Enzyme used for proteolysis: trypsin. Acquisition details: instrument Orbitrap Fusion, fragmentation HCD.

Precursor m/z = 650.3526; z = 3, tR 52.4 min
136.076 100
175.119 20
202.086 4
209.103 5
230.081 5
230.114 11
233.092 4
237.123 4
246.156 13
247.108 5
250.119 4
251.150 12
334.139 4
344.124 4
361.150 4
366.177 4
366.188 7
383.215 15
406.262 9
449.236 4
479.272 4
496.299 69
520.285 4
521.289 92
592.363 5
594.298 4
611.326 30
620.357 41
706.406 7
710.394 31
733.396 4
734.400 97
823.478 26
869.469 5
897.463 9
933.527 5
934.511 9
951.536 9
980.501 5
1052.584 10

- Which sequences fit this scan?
  (tmtpro)-TDVNYTQLVDLHAR
Confidence: 99%
Alternatives: none close

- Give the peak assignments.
  - 136.08: immonium Y
- 175.12: y1
- 209.10: int HA
- 230.11: int TQ
- 246.16: y2
- 251.15: int LH
- 366.18: int DLH
- 366.19: y3-NH3
- 383.22: y3
- 406.26: b1
- 479.27: y4-NH3
- 496.30: y4
- 521.29: b2
- 592.36: a3
- 594.30: y5-NH3
- 611.33: y5
- 620.36: b3
- 706.41: a4
- 710.39: y6
- 734.40: b4
- 823.48: y7
- 869.47: a5
- 897.46: b5
- 933.53: y8-H2O
- 934.51: y8-NH3
- 951.54: y8
- 980.50: b6-H2O
- 1052.58: y9

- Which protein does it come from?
  Phospholipid hydroperoxide glutathione peroxidase (Gpx4, P36970), residues 76 to 89.